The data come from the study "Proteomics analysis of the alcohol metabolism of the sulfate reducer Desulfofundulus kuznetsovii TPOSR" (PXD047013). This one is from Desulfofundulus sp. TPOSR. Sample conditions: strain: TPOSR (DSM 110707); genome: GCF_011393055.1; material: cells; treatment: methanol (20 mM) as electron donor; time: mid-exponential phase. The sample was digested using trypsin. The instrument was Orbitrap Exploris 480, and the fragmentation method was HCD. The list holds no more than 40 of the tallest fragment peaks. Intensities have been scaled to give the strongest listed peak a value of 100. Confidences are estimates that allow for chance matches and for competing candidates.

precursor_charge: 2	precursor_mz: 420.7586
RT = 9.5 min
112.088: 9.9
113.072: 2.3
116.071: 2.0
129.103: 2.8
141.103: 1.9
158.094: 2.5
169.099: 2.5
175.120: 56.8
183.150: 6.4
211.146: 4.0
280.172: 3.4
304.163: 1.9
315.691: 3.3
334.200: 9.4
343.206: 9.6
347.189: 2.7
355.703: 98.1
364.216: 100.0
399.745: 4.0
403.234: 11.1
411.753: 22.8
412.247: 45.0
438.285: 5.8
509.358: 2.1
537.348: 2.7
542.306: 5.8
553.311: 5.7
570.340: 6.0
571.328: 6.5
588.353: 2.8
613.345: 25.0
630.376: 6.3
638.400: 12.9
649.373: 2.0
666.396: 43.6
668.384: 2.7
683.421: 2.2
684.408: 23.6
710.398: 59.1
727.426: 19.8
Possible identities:
#1 IPARVER: firm, 99%
Chemical formula: C36H65N13O10
Calculated monoisotopic mass: 839.4977 Da
Precursor mass error: +5.8 ppm
Backbone bonds with an ion: 6 of 6
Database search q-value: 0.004
Protein: Carbon monoxide dehydrogenase (SAMN02745219_00981, A0A1M6DNC7)
Protein positions: 192-198
Peak labels: 112.088 (imm. R-NH3), 141.103 (int PA-CO), 158.094 (y_1-NH3), 169.099 (int PA), 175.120 (y_1), 183.150 (a_2), 211.146 (b_2), 280.172 (y_4^2), 304.163 (y_2), 315.691 (y_5^2), 355.703 (y_6-NH3^2), 364.216 (y_6^2), 403.234 (y_3), 411.753 (precursor-H2O^2), 412.247 (precursor-NH3^2), 438.285 (b_4), 509.358 (a_5), 537.348 (b_5), 542.306 (y_4-NH3), 553.311 (int PARVE), 613.345 (y_5-NH3), 630.376 (y_5), 638.400 (a_6), 649.373 (b_6-NH3), 666.396 (b_6), 710.398 (y_6-NH3), 727.426 (y_6)